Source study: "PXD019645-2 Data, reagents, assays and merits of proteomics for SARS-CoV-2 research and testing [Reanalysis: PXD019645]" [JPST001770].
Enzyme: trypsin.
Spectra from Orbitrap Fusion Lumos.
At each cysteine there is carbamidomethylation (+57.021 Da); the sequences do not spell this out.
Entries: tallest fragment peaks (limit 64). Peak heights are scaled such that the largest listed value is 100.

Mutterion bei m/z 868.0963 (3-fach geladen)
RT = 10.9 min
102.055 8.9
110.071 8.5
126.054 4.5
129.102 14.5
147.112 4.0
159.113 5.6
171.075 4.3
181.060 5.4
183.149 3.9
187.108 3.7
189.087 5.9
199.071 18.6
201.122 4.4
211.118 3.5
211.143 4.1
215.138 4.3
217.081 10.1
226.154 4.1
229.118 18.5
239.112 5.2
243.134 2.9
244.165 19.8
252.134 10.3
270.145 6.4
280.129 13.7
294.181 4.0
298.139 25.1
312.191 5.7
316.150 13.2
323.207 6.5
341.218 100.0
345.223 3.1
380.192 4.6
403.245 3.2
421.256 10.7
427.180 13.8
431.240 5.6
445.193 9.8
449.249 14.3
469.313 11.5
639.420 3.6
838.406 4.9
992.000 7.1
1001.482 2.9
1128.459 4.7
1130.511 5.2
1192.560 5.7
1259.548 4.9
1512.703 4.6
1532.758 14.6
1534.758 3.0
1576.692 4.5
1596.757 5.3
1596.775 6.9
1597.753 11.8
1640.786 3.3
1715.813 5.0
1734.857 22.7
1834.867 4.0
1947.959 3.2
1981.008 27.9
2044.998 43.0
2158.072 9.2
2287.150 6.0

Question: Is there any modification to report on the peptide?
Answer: Yes, as follows: oxidation on M16.

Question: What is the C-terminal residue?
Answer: The residue is lysine (K).

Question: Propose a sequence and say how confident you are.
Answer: ESVELPLTHPEYYEEM(+15.99)GIKPPK
Confidence: confident

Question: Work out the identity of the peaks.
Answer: 147.11 y1; 244.17 y2; 341.22 y3; 469.31 y4; 639.42 y6; 1596.76 y13; 1834.87 y15; 1947.96 y16; 2045.00 y17; 2158.07 y18; 217.08 b2; 316.15 b3; 445.19 b4; 129.10 y1-H2O; 226.15 y2-H2O; 323.21 y3-H2O; 449.25 y8-H2O^2; 1532.76 y13-CH4SO; 1715.81 y14-H2O; 1981.01 y17-CH4SO; 199.07 b2-H2O; 298.14 b3-H2O; 427.18 b4-H2O; 102.06 a1; 189.09 a2; 159.11 internal-SV-CO; 183.15 internal-LP-CO; 187.11 internal-SV; 201.12 internal-VE-CO; 211.12 internal-TH-CO; 211.14 internal-LP; 215.14 internal-LT; 229.12 internal-VE; 239.11 internal-TH; 243.13 internal-EL; 294.18 internal-PLT-H2O; 312.19 internal-PLT; 110.07 Imm-H

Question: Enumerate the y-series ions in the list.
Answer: y1, y2, y3, y4, y6, y13, y15, y16, y17 and y18.